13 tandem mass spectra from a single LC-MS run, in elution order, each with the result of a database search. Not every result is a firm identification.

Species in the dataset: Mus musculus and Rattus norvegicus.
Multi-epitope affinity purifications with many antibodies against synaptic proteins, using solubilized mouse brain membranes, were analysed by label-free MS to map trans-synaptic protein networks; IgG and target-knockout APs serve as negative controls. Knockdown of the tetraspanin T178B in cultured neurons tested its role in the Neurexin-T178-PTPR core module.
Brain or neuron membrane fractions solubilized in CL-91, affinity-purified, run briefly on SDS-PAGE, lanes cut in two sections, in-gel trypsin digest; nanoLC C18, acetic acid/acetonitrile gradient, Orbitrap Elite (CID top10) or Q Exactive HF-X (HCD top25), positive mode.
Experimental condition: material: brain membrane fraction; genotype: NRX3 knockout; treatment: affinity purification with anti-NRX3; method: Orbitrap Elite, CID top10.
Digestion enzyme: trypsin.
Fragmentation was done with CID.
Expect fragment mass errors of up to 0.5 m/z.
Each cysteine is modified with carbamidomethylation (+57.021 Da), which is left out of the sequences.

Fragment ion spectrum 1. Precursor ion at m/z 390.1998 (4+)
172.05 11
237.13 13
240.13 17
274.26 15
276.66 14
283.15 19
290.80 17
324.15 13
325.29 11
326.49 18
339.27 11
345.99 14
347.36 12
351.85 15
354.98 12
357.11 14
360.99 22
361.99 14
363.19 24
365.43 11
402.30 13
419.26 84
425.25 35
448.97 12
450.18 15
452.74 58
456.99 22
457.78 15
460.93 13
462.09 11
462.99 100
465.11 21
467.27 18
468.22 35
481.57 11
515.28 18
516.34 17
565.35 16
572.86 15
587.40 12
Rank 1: no peptide assigned

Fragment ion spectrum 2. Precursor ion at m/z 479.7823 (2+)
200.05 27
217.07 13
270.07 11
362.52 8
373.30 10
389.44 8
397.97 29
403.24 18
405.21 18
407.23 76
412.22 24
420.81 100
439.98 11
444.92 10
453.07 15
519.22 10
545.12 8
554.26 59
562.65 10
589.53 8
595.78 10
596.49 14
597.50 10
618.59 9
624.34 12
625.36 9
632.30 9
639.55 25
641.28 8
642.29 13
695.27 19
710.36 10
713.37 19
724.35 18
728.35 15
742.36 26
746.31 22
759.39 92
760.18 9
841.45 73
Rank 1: AKPSGISTVV
Probability correct: 80%
Runners-up: nothing close
Identified fragments: y2 at 217.07, y4 at 405.21, y8 at 759.39, b2 at 200.05, b6 at 554.26, b7 at 641.28, b8 at 742.36, b9 at 841.45, b7-NH3 at 624.34, b8-H2O at 724.35

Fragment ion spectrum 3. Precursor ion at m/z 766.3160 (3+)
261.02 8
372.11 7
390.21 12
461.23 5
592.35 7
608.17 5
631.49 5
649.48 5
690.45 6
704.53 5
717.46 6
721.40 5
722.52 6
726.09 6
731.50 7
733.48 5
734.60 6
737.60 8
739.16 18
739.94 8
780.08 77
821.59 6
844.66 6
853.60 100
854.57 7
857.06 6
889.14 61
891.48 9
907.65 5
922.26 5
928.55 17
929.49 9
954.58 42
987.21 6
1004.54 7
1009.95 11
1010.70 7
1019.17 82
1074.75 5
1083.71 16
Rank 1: MEEMAFPQEEM[Oxidation]PNFEEHR
Probability correct: 99%
Runners-up: nothing close
Error: +1.2 ppm
Cleavages seen: 9 of 17
Residues whose order the peaks leave open: Q8-M11, P12-N13, F14-R18
Identified fragments: y5 at 717.46, y7 at 928.55, y11 2+ at 731.50, y12 2+ at 780.08, y13 2+ at 853.60, y14 2+ at 889.14, y15 2+ at 954.58, y16 2+ at 1019.17, y17 2+ at 1083.71, b2 at 261.02, b3 at 390.21, b5 at 592.35, b6 at 739.16, y16-H2O 2+ at 1009.95, b3-H2O at 372.11, b6-H2O at 721.40, y7 13C at 929.49

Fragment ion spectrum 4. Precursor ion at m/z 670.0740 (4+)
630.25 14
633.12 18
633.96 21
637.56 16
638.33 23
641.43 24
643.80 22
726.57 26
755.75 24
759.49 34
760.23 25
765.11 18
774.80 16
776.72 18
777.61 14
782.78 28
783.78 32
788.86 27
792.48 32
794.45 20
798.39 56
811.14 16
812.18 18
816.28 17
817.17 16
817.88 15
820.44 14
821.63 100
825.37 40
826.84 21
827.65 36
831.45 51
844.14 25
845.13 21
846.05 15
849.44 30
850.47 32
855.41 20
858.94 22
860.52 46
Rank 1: no reliable match

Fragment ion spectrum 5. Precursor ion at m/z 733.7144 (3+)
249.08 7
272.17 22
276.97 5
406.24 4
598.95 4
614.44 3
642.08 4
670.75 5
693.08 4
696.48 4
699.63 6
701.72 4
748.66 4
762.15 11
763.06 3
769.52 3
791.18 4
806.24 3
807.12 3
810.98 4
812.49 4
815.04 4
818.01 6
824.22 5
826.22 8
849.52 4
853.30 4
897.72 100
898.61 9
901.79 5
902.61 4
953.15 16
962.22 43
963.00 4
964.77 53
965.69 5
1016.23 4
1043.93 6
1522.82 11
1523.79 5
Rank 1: LYEPDQLQELKIDNLDPR
Probability correct: 90%
Runners-up: nothing close
Error: -0.2 ppm
Cleavages seen: 4 of 17
Residues whose order the peaks leave open: L1-Y2, P4-D13, N14-D16, P17-R18
Identified fragments: y2 at 272.17, y5 at 614.44, y15 2+ at 897.72, y16 2+ at 962.22, b2 at 276.97, b3 at 406.24, b16 2+ at 964.77, y16-H2O 2+ at 953.15, a2 at 249.08

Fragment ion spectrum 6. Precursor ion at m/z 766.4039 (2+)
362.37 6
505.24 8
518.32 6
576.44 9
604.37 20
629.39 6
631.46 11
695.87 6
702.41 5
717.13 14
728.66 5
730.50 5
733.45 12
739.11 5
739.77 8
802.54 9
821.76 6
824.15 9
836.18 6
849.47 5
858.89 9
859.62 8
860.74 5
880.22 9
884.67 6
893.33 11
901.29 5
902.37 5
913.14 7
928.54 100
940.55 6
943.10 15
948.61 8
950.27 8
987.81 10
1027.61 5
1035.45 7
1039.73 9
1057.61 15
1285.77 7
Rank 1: unassigned

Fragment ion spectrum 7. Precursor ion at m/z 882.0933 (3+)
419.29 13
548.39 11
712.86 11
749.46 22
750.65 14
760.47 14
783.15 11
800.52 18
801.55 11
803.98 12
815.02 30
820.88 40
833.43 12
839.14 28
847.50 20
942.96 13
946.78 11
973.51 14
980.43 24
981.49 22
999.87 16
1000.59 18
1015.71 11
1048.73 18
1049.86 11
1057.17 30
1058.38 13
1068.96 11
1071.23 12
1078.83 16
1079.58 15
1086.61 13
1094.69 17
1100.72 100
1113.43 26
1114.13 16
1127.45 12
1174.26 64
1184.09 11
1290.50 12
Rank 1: ALLFSNNSQELHPDPFQAEDPFK
Probability correct: 90%
Runners-up: nothing close
Error: -0.9 ppm
Cleavages seen: 9 of 22
Residues whose order the peaks leave open: A1-L2, Q9-H12, P13-D20, P21-K23
Identified fragments: y11 at 1290.50, y16 2+ at 942.96, y17 2+ at 999.87, y18 2+ at 1057.17, y19 2+ at 1100.72, y20 2+ at 1174.26, y21 3+ at 820.88, b7 at 760.47, b8 at 847.50, b20 2+ at 1127.45, y21-H2O 3+ at 815.02, b10-H2O at 1086.61

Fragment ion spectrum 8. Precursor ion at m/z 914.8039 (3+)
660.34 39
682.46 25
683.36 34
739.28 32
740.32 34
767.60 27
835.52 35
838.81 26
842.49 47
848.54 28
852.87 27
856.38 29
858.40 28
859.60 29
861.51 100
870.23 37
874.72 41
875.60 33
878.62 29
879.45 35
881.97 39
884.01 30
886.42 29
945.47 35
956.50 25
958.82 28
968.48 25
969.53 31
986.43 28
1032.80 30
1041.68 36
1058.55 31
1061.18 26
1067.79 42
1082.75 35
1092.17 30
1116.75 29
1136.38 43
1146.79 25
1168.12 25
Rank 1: no peptide assigned

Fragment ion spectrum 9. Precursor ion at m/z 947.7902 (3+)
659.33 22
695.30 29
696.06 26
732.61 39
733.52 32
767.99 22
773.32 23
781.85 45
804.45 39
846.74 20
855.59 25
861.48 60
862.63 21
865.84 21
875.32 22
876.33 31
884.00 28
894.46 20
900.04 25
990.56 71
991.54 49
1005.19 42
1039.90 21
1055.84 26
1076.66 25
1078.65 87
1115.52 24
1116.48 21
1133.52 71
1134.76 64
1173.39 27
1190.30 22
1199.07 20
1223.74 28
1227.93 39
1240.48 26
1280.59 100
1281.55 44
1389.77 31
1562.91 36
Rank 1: none found

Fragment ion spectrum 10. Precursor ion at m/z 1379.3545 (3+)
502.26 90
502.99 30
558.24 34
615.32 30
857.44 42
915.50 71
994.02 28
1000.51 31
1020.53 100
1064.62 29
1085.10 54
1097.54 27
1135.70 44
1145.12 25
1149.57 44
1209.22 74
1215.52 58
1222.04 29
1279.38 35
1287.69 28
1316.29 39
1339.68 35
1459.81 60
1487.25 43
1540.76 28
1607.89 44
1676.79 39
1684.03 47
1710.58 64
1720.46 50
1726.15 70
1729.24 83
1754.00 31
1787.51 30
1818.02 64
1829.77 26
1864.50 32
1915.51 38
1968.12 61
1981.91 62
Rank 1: IPPPPLASVDLDEDFLFTEPLPPPLEFANSFDIPDDR
Probability correct: 90%
Runners-up: nothing close
Error: +1.5 ppm
Cleavages seen: 12 of 36
Residues whose order the peaks leave open: I1-A7, S8-D12, E13-D14, F15-L16, P22-F27, A28-D32, I33-D36
Identified fragments: y5 at 615.32, y10 at 1149.57, y16 at 1829.77, y16 2+ at 915.50, y18 2+ at 1020.53, y19 2+ at 1085.10, y20 2+ at 1135.70, y21 2+ at 1209.22, y30 2+ at 1726.15, b12 at 1215.52, b14 at 1459.81, b18 at 1968.12, b20 2+ at 1097.54, b36 2+ at 1981.91, b21-H2O 2+ at 1145.12, y4 or b5 at 502.26, y32 2+ or b33 2+ at 1818.02

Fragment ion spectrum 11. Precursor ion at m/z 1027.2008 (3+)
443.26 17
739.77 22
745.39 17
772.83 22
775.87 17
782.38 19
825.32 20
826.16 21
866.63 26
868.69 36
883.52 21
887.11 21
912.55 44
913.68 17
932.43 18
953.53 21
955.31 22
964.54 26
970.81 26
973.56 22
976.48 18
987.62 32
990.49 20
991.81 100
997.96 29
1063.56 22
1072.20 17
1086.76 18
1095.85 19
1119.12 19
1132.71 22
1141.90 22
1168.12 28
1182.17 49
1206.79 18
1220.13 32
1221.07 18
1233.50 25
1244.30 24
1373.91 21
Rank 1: no peptide assigned

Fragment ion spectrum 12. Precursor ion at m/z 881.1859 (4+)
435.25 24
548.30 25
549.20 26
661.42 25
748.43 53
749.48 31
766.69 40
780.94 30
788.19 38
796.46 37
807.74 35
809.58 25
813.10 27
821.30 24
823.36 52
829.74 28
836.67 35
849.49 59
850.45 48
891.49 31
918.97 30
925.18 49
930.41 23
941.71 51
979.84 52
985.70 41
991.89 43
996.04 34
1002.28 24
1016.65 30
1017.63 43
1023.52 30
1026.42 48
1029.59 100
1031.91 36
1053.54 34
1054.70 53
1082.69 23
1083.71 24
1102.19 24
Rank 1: no peptide assigned

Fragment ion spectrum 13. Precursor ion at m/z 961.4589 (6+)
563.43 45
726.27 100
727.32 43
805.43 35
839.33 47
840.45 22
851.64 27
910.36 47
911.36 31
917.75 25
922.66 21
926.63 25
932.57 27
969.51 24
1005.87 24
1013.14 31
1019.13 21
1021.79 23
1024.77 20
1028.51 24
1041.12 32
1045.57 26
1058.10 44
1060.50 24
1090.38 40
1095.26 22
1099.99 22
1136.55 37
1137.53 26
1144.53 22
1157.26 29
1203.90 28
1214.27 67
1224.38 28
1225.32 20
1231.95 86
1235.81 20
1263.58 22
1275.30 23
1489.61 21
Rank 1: no peptide assigned